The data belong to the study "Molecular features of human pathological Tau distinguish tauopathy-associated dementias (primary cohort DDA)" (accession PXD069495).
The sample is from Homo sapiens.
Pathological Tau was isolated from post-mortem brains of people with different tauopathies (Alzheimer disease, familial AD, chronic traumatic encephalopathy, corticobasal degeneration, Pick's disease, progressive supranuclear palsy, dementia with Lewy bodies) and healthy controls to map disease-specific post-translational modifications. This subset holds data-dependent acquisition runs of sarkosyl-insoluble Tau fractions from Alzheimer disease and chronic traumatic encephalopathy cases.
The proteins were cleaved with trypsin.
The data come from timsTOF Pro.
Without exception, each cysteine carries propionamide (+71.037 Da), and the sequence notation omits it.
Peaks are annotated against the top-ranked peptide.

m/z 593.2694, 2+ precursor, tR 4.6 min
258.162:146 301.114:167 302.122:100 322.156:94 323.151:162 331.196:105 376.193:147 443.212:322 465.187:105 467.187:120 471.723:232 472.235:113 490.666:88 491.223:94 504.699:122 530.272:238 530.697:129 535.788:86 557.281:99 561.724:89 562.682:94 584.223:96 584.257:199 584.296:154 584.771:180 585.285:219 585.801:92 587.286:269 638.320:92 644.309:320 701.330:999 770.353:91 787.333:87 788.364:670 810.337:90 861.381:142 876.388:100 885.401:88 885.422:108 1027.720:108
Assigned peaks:
376.193,y4+
530.272,y6+
587.286,y7+
644.309,y8+
701.330,y9+
788.364,y10+
885.422,y11+
443.212,y11++
471.723,y12++
301.114,b4+
810.337,b11+
770.353,y10-H2O+
491.223,y13-H2O++
467.187,b6-H2O+
584.257,precursor-H2O++
First choice: (ac)-SGGGPSGGGPGGSGR (prob. 0.99)
Monoisotopic mass: 1184.5170 Da; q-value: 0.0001; Protein match: Glycogen synthase kinase-3 alpha (GSK3A, P49840); Protein positions: 2-16; Taxon: Homo sapiens; Observed mass: 1184.524 Da; Residues whose order the peaks leave open: S1-G3, P10-G11, G12-R15